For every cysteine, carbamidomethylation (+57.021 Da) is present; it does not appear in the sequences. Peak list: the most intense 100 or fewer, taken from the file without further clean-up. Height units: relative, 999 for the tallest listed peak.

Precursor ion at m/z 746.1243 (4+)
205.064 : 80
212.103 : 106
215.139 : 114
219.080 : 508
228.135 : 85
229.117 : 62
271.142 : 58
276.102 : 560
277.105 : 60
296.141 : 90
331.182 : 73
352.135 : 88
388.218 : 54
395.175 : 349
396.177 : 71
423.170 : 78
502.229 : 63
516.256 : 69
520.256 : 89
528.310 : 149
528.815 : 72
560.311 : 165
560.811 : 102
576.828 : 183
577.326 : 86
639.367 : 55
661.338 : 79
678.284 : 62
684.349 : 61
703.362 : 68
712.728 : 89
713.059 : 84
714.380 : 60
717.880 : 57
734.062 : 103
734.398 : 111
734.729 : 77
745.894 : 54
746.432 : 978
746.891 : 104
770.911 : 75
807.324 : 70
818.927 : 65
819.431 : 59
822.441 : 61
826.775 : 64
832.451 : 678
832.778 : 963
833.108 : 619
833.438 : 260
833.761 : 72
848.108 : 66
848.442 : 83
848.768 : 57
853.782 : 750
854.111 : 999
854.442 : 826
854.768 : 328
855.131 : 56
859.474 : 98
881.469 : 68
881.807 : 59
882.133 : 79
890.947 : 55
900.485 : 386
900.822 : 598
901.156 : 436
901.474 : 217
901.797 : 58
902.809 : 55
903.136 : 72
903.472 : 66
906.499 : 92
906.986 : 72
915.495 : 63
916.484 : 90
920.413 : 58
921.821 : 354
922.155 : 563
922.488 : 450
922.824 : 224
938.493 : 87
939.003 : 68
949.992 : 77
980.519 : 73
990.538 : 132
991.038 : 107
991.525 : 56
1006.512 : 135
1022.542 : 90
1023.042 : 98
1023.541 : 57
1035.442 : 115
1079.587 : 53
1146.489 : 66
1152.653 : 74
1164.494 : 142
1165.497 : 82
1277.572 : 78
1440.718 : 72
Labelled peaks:
703.362,y6
560.311,y9(2+)
661.338,y11(2+)
717.880,y12(2+)
818.927,y14(2+)
938.493,y17(2+)
1022.542,y19(2+)
734.062,y20(3+)
853.782,y23(3+)
921.821,y25(3+)
219.080,b2
276.102,b3
423.170,b4
528.310,y9-CH4SO(2+)
906.499,y17-CH4SO(2+)
990.538,y19-CH4SO(2+)
212.103,b3-CH4SO
920.413,b8-H2O
395.175,a4
352.135,internal-M(ox)GF
516.256,internal-PFDR
684.349,internal-PFDRPA
277.105,b3+i
396.177,a4+i
528.815,y9-CH4SO(2+)+i
560.811,y9(2+)+i
734.398,y20(3+)+i
734.729,y20(3+)+2i
819.431,y14(2+)+i
854.111,y23(3+)+i
854.442,y23(3+)+2i
922.155,y25(3+)+i
922.488,y25(3+)+2i
922.824,y25(3+)+3i
939.003,y17(2+)+i
991.038,y19-CH4SO(2+)+i
1023.042,y19(2+)+i
1023.541,y19(2+)+2i
Likeliest peptide: AM(ox)GFPFDRPAPAATTLSDFLRPNM(ox)AVR, very high
Molecular formula: C132H205N37O38S2
Calculated mass: 2980.4688 Da
Precursor error: -0.2 ppm
Backbone bonds with an ion: 11 of 26
Observed mass: 2980.468 Da
Stretches of unproven order: A1-M2, P5-D7, P9-A10, P11-A13, S17-D18, F19-R21, P22-R27

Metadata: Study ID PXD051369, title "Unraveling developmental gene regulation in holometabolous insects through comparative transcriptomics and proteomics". The sample originates from Bombyx mori. Sample details: material: whole animal; time: egg, freshly laid (white); stage: egg. Proteins were subjected to digestion with trypsin. Instrument: Orbitrap Exploris 480, HCD.